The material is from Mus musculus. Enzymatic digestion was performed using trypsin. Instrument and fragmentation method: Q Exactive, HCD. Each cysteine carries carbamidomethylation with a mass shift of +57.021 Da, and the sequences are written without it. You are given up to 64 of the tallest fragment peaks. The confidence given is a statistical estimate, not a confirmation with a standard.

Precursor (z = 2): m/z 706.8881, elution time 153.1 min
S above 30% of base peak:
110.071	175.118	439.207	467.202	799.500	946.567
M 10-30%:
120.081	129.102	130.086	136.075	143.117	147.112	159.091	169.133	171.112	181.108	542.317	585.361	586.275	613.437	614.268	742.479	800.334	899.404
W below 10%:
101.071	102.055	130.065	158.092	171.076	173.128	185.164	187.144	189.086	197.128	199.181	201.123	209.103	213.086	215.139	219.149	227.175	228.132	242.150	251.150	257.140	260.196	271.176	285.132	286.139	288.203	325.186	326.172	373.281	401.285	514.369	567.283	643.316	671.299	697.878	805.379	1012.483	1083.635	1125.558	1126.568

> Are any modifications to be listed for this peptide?
Modified: yes (cyclisation to pyroglutamate on the N-terminus).

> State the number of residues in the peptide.
A total of 12 residues.

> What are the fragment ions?
946.57: y8; 799.50: y7; 110.07: immonium H; 467.20: b4; 439.21: a4; 175.12: y1; 120.08: immonium F; 542.32: y9++; 586.28: a5; 613.44: y5; 614.27: b5; 181.11: int(AH-CO); 800.33: b7; 899.40: b8; 742.48: y6; 401.29: y3; 1012.48: b9; 102.06: immonium E; 257.14: int(HF-CO); 514.37: y4; 285.13: int(HF); 199.18: int(IL-CO); 1083.64: y9; 101.07: immonium Q; 209.10: int(AH); 271.18: y2-NH3; 288.20: y2; 227.18: int(IL); 697.88: prec-H2O++; 286.14: int(GEV); 1125.56: b10; 158.09: y1-NH3

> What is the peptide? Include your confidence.
1) [-17.0265]-QFAHFGEVILIR (near certain)

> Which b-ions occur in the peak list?
b4, b5, b7, b8, b9 and b10.